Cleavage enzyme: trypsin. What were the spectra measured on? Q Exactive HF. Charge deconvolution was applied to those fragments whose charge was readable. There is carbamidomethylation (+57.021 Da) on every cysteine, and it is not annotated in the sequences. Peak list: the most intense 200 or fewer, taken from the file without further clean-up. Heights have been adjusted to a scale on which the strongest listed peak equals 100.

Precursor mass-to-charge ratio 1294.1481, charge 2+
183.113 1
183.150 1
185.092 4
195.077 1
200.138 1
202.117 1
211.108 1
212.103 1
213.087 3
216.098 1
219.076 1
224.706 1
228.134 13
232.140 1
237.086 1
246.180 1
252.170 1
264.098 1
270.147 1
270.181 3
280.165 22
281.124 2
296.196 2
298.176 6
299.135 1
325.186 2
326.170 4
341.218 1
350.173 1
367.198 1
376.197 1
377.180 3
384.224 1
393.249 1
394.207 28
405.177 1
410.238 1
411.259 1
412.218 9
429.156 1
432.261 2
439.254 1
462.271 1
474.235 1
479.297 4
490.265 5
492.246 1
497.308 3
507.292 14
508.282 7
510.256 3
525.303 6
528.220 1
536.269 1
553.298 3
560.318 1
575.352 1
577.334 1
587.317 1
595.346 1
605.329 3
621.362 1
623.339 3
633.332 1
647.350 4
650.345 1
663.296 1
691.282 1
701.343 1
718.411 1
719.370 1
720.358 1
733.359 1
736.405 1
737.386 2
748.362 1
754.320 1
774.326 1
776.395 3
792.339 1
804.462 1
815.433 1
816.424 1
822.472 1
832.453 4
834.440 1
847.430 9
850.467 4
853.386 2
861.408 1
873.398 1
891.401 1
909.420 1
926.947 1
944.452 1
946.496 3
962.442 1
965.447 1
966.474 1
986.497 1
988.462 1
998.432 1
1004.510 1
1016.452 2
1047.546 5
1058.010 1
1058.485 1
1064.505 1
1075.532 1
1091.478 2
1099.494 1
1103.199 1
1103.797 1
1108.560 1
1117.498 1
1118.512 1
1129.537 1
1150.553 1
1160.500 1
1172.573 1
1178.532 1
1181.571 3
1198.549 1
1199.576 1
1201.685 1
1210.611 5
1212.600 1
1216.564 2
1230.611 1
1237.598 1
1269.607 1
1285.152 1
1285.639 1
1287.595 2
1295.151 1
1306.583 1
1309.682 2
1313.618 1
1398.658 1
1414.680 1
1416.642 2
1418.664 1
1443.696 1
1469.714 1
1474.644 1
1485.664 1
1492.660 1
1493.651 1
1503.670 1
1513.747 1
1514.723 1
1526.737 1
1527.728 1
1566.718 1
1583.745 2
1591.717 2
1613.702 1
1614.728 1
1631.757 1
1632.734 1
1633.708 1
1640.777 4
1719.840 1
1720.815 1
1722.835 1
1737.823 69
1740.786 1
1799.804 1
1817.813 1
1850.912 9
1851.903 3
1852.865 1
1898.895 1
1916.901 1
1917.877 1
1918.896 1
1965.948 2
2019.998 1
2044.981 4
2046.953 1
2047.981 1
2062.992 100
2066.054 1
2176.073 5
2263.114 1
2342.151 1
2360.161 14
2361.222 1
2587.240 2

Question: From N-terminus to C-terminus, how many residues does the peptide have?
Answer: The peptide is 24 residues long.

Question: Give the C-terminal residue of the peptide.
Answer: Lysine, i.e. K.

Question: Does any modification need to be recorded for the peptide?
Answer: No modifications to list.

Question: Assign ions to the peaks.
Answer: 246.180: y2 +VK | 432.261: y3 +W | 560.318: y4 +Q | 647.350: y5 +S | 776.395: y6 +E | 847.430: y7 +A | 946.496: y8 +V | 1047.546: y9 +T | 1210.611: y10 +Y | 1309.682: y11 +V | 1469.714: y12 +C | 1526.737: y13 +G | 1583.745: y14 +G | 1640.777: y15 +G | 1737.823: y16 +P | 1850.912: y17 +L | 1965.948: y18 +D | 2062.992: y19 +P | 2176.073: y20 +I | 2263.114: y21 +S | 2360.161: y22 +P | 1237.598: y23²⁺ +N | 228.134: b2 +LN | 325.186: b3 +P | 412.218: b4 +S | 525.303: b5 +I | 737.386: b7 +PD | 850.467: b8 +L | 1566.718: y14-NH3 | 1720.815: y16-NH3 | 2044.981: y19-H2O | 211.108: b2-NH3 | 394.207: b4-H2O | 507.292: b5-H2O | 508.282: b5-NH3 | 605.329: b6-NH3 | 719.370: b7-H2O | 720.358: b7-NH3 | 832.453: b8-H2O | 1722.835: b17-H2O | 200.138: a2 | 384.224: a4 | 497.308: a5 | 822.472: a8 | 1285.152: parent-H2O²⁺ | 1285.639: parent-NH3²⁺ | 185.092: internal-PS | 212.103: internal-NP | 213.087: internal-PD | 216.098: internal-SQ | 280.165: internal-PSI-H2O | 281.124: internal-NPS-H2O | 298.176: internal-PSI | 299.135: internal-NPS | 326.170: internal-IPD | 429.156: internal-PGGGC | 439.254: internal-IPDL | 510.256: internal-PSIPD | 528.220: internal-PGGGCV | 623.339: internal-PSIPDL | 1527.728: y13 M+1 | 1851.903: y17 M+1

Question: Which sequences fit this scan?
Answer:
- LNPSIPDLPGGGCVYTVAESQWVK - firm, 99%

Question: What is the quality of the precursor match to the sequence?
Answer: m/z (calc) = 1294.1467; error = +1.1 ppm.